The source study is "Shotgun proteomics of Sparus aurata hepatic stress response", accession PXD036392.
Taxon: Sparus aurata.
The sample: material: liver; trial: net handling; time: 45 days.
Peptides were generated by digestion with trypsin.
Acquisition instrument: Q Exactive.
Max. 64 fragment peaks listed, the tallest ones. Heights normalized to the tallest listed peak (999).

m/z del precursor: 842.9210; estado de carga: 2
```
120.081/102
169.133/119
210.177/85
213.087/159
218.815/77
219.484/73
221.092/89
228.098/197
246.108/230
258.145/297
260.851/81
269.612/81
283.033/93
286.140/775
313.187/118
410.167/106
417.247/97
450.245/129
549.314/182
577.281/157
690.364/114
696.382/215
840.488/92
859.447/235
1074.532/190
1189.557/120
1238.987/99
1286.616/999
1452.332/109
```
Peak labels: 450.25 (y4), 549.31 (y5), 696.38 (y6), 859.45 (y7), 1074.53 (y9), 1189.56 (y10), 1286.62 (y11), 286.14 (b3), 258.15 (a3), 213.09 (internal-PD), 120.08 (immonium F)
Peptide call: DGLLPDNTYFVGFAR (confidence 0.99)
Formula: C78H113N19O23 | Explained intensity: 63% | Cleavages seen: 8 of 14 | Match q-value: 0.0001 | Protein: Glucose-6-phosphate 1-dehydrogenase (G6PD, A0A671XWC8) | Order taken from the database: D1-L3, N7-T8, G12-R15